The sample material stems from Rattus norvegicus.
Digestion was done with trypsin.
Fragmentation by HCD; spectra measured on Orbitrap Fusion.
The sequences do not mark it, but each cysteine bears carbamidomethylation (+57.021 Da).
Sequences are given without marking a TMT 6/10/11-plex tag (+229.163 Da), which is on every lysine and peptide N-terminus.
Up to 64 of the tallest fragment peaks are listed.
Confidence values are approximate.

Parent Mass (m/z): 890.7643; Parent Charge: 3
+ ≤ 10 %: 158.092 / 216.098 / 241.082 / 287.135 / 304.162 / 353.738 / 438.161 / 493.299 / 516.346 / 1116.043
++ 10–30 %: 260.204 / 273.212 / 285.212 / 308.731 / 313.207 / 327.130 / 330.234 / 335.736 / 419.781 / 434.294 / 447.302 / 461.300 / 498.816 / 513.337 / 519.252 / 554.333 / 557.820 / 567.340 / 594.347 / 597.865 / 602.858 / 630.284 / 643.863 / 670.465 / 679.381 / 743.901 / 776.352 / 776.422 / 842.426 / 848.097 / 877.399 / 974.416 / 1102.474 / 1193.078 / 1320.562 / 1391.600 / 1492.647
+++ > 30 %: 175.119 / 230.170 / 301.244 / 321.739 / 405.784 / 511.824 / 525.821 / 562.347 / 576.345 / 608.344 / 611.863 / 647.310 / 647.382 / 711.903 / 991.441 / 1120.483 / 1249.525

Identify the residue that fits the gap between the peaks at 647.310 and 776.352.
The gap is 129.042, which matches glutamate (E), residue mass 129.043.

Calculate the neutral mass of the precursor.
2669.271 Da, where the mass equals 3 times (m/z − 1.00728).

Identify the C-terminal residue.
Arginine, R.

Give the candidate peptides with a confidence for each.
M(+15.99)KPAM(+15.99)ETAAEENTEQSQER, near certain

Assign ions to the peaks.
y1 at 175.119, y2 at 304.162, y4 at 519.252, y5 at 647.310, y6 at 776.352, y7 at 877.399, y8 at 991.441, y9 at 1120.483, y10 at 1249.525, y11 at 1320.562, y12 at 1391.600, y13 at 1492.647, y1-NH3 at 158.092, y2-NH3 at 287.135, y5-NH3 at 630.284, y8-NH3 at 974.416, y9-H2O at 1102.474, b2-CH4SO at 670.465, tag ion at 230.170

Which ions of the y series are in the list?
y1, y2, y4, y5, y6, y7, y8, y9, y10, y11, y12 and y13.